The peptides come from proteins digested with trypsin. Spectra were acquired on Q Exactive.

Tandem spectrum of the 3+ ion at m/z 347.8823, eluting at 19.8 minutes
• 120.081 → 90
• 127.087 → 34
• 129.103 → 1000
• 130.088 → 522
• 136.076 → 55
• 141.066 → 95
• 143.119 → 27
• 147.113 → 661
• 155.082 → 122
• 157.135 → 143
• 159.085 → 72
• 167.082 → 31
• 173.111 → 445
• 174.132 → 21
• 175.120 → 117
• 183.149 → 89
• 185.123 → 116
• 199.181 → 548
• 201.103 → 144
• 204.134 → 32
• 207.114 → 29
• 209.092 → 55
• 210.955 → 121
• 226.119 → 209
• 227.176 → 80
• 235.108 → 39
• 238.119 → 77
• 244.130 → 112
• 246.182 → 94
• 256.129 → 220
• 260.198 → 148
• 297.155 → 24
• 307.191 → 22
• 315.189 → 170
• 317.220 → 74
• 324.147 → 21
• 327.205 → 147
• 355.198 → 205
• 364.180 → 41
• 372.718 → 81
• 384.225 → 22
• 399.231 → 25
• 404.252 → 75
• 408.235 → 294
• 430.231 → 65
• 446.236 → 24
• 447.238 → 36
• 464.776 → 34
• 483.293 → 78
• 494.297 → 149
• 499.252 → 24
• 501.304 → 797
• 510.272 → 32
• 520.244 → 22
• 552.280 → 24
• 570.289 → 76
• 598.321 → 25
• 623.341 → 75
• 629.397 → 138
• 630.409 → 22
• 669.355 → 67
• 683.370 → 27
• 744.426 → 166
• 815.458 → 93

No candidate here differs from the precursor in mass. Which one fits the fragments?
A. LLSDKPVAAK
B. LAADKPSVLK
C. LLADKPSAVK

Selected: C, LLADKPSAVK.

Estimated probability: 99%
Peak annotations: 129.103 [y1-H2O]; 130.088 [y1-NH3]; 147.113 [y1]; 199.181 [a2]; 227.176 [b2]; 238.119 [internal PSA-H2O]; 244.130 [internal DK]; 246.182 [y2]; 256.129 [internal PSA]; 317.220 [y3]; 355.198 [internal PSAV]; 372.718 [y7 2+]; 384.225 [internal KPSA]; 399.231 [y8-H2O 2+]; 404.252 [y4]; 408.235 [y8 2+]; 464.776 [y9 2+]; 483.293 [y5-H2O]; 501.304 [y5]; 629.397 [y6]; 744.426 [y7]; 815.458 [y8]